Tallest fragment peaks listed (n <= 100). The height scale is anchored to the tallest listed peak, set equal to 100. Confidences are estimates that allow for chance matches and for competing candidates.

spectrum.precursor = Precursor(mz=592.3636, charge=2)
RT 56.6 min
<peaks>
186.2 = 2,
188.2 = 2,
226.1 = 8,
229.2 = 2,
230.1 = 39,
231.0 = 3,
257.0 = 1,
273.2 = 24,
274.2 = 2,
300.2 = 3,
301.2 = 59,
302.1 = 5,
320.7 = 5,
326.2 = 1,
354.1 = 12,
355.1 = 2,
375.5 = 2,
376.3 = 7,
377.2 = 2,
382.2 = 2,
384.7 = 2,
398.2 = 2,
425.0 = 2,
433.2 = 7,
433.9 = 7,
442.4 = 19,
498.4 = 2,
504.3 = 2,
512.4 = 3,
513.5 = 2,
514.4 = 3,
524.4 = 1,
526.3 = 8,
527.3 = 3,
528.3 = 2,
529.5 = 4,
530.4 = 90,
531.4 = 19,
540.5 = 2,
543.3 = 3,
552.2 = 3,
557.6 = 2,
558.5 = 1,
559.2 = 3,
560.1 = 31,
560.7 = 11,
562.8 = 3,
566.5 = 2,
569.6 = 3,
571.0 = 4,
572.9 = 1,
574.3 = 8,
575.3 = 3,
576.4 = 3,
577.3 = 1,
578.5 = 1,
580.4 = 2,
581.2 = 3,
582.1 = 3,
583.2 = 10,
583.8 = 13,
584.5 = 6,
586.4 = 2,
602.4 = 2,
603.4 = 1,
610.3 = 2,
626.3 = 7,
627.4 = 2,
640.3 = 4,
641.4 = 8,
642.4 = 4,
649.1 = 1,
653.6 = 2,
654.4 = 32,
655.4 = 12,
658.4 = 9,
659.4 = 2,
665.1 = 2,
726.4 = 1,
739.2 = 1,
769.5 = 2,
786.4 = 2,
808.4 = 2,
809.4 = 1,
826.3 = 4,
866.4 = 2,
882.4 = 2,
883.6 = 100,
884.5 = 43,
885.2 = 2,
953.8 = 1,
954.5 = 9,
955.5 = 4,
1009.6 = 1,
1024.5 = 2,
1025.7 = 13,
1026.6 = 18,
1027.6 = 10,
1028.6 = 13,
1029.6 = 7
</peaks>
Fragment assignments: 883.6 = y(6), 530.4 = y(3), 301.2 = b(1), 884.5 = y(6) isotope, 654.4 = b(4), 273.2 = a(1), 442.4 = y(6)^2+, 531.4 = y(3) isotope, 655.4 = b(4) isotope, 583.2 = prec-H2O^2+, 658.4 = y(4), 526.3 = b(3), 641.4 = y(4)-NH3, 376.3 = y(1), 642.4 = y(4)-NH3 isotope, 527.3 = b(3) isotope, 512.4 = y(3)-H2O, 786.4 = y(5), 398.2 = b(2), 808.4 = b(6), 498.4 = a(3), 377.2 = y(1) isotope, 659.4 = y(4) isotope, 809.4 = b(6) isotope
What it could be: {"[+229.1629]-APQQPGK[+229.1629]": "99%"}
Monoisotopic mass: 1182.7127 Da; Mass error: -0.0 ppm; Matched intensity: 57%; Bonds covered: 5 of 6; Protein: Msx2-interacting protein (SPEN, Q96T58); Position in protein: 3225-3231; Organism: Homo sapiens; Precursor neutral mass: 1182.713 Da

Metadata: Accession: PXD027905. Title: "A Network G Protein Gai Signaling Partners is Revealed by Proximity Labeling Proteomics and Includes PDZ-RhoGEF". Material from Homo sapiens was analysed. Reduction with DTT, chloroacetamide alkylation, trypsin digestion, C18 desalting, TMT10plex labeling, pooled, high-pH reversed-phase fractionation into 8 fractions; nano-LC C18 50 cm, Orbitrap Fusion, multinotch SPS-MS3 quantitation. Peptides were produced with trypsin as the protease. Note that the data were acquired on Orbitrap Fusion with CID fragmentation. Fragment m/z values are accurate only to about 0.5.